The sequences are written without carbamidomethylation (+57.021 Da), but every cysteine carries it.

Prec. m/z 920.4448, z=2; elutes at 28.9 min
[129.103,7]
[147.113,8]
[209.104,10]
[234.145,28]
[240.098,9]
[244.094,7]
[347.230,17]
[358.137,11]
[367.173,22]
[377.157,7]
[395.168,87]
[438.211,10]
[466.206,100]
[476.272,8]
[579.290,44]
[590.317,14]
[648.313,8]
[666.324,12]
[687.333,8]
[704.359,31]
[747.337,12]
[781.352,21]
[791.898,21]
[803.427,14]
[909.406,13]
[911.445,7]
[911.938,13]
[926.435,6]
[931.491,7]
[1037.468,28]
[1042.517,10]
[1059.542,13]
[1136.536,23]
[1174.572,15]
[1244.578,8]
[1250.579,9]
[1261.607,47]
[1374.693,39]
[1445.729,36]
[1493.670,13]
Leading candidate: [Acetyl]-SQHALSDQQVNNELSK
Certainty: near certain
Modifications: acetylation on the N-terminus; Elemental formula: C75H122N24O30; Cleavages seen: 14 of 15; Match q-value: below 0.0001
Interpreted peaks: 147.113 is y1, 234.145 is y2, 347.230 is y3, 476.272 is y4, 590.317 is y5, 704.359 is y6, 803.427 is y7, 931.491 is y8, 1059.542 is y9, 1174.572 is y10, 1261.607 is y11, 1374.693 is y12, 1445.729 is y13, 791.898 is y14^2+, 395.168 is b3, 466.206 is b4, 579.290 is b5, 666.324 is b6, 781.352 is b7, 909.406 is b8, 1037.468 is b9, 1136.536 is b10, 1250.579 is b11, 1493.670 is b13, 747.337 is b13^2+, 129.103 is y1-18, 687.333 is y6-17, 1042.517 is y9-17, 1244.578 is y11-17, 240.098 is b2-18, 377.157 is b3-18, 648.313 is b6-18, 367.173 is a3, 438.211 is a4, 911.445 is precursor-18^2+, 911.938 is precursor-17^2+, 209.104 is HA internal, 244.094 is DQ internal, 358.137 is NNE internal

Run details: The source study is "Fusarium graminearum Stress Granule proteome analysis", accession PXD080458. The sample was taken from Fusarium graminearum. Sample details: extract: stress granule-enriched fraction. The proteins were cleaved with trypsin. Spectrometer: Q Exactive.